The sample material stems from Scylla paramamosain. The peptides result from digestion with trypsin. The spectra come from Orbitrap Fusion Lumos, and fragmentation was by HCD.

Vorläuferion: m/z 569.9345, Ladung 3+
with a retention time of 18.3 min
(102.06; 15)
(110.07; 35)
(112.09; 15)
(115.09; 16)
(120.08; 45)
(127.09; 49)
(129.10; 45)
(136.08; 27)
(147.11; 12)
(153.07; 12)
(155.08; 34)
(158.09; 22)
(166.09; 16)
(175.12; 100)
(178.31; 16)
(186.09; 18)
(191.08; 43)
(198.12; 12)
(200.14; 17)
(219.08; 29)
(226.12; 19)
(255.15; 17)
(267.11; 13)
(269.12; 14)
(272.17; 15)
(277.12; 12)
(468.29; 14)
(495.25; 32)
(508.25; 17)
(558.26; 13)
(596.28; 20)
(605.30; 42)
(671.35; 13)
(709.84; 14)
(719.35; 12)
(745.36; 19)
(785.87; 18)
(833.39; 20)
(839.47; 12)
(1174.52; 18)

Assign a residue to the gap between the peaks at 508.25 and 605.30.
They sit 97.05 apart, and that matches proline (P) (residue mass 97.05).

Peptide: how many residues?
Length: 15 residues.

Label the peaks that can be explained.
* 175.12 = y1 +R
* 226.12 = y3²⁺ +FE
* 508.25 = y4 +G
* 605.30 = y5 +P
* 719.35 = y6 +N
* 833.39 = y7 +N
* 495.25 = y8²⁺ +R
* 596.28 = y10²⁺ +SD
* 709.84 = y12²⁺ +NL
* 745.36 = y13²⁺ +A
* 219.08 = b2 +M(ox)A
* 158.09 = y1-NH3
* 1174.52 = y10-NH3
* 155.08 = b2-CH4SO
* 191.08 = a2
* 186.09 = internal AN
* 269.12 = internal NPG
* 277.12 = internal FE
* 102.06 = Imm-E
* 112.09 = Imm-R-NH3
* 120.08 = Imm-F

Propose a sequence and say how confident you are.
1) M(ox)AANLSDRNNPGFER	near certain, 99%

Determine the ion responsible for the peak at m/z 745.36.
The ion y13²⁺ accounts for m/z 745.36: the last 13 residues (ANLSDRNNPGFER), charge 2+.

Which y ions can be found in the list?
y1, y3, y4, y5, y6, y7, y8, y10, y12 and y13.